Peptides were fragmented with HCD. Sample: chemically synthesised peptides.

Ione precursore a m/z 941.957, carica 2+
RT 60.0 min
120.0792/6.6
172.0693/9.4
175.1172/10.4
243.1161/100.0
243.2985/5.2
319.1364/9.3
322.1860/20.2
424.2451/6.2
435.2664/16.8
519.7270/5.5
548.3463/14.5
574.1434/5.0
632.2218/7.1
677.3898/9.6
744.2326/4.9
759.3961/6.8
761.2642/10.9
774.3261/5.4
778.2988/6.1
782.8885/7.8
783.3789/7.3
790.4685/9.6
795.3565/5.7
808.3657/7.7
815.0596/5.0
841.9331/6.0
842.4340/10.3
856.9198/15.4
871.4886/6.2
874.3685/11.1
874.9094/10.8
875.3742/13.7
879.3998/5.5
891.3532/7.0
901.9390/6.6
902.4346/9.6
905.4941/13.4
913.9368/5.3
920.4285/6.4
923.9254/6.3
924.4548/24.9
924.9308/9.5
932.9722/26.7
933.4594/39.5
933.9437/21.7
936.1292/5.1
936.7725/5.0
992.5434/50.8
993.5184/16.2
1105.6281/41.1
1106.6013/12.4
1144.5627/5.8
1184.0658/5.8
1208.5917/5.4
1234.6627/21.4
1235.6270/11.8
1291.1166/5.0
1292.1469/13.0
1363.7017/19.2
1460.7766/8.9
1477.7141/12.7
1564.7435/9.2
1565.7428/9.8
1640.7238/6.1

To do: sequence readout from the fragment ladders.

The precursor m/z of 941.957 at charge 2+ translates to a neutral mass of 1881.899 Da.

y ladder from the C-terminus, baseline water + proton = 19.018:
y1 175.1172: +156.0994 = R
y2 322.1860: +147.0688 = F
y3 435.2664: +113.0804 = L/I
y4 548.3463: +113.0799 = L/I
y5 677.3898: +129.0435 = E
y6 790.4685: +113.0787 = L/I
y7 905.4941: +115.0256 = D
y8 992.5434: +87.0493 = S
y9 1105.6281: +113.0847 = L/I
y10 1234.6627: +129.0346 = E
y11 1363.7017: +129.0390 = E
How far from the last y ion to MH+? 519.21 = a stretch of undetermined residues

b ladder, starting at 1.007 for a proton, read from the N-terminus:
b2 172.0693: +171.0620 = a gap that fits G + N (order open)
b3 319.1364: +147.0671 = F
b(n) 778.2988: +459.1624 = a stretch of undetermined residues

The complement of y 1363.7017 lies 201.08 from b 319.1364: a gap that fits N + S (order open)

So far the sequence reads [171.0620 Da]F[201.08 Da]EELSDLELLFR, with masses in place of the unread parts. L is written for L/I.

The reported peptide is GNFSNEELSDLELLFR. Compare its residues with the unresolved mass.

The gap of 171.0620 is GN, calculated 171.064.
The gap of 201.08 is SN, calculated 201.075.
Whole peptide: calculated 1881.911 Da, measured 1881.899.

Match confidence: 99%
Fragment ions: Imm-F at 120.0792; b2 at 172.0693; y1 at 175.1172; b3 at 319.1364; y2 at 322.1860; y3 at 435.2664; y4 at 548.3463; b6-17 at 632.2218; y5 at 677.3898; b7-17 at 761.2642; b7 at 778.2988; y13^2 at 782.8885; y6 at 790.4685; b8-17 at 874.3685; y7 at 905.4941; precursor-18^2 at 932.9722; precursor-17^2 at 933.4594; y8 at 992.5434; y9 at 1105.6281; y10 at 1234.6627; y11 at 1363.7017; y12 at 1477.7141; y13 at 1564.7435; y13 isotope at 1565.7428